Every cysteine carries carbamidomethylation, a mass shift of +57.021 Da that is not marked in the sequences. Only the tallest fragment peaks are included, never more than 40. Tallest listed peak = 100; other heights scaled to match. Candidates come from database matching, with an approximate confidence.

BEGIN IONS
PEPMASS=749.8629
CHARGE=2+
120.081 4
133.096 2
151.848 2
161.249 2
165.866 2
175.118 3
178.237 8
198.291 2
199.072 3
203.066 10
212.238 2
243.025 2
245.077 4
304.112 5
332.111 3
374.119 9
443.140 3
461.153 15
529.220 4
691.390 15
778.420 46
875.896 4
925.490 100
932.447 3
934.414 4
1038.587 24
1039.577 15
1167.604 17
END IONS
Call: SN[Deamidated]EEIFSGFQALR [near certain, 98%]
Modifications: deamidation on N2
Elemental formula: C66H99N17O23
Share of listed intensity explained: 82%
Bond coverage: 7 of 12
Source protein: Prefoldin subunit 2 (LOC113505915, A0A7E5WVM7)
Protein positions: 14-26
Observed mass: 1497.711 Da
Assigned peaks: y_8 at 925.490, y_7 at 778.420, y_9 at 1038.587, y_10 at 1167.604, b_4 at 461.153, y_6 at 691.390, b_2 at 203.066, int N[Deamidated]EE at 374.119, a_3 at 304.112, int N[Deamidated]E at 245.077, imm(F) at 120.081, y_1 at 175.118, b_3 at 332.111, b_4-H2O at 443.140

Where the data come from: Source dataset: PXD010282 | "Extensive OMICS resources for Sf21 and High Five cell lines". The study covers Spodoptera frugiperda and Trichoplusia ni. The sample: strain: High Five; material: cells; extract: tryptic peptides, high pH reversed-phase prefractionated; method: MaxQuant Andromeda peak list, HCD FTMS. The protein sample was treated with trypsin for digestion. These are deconvoluted peaks, so an ion of higher charge, the precursor included, can appear at its 1+ m/z.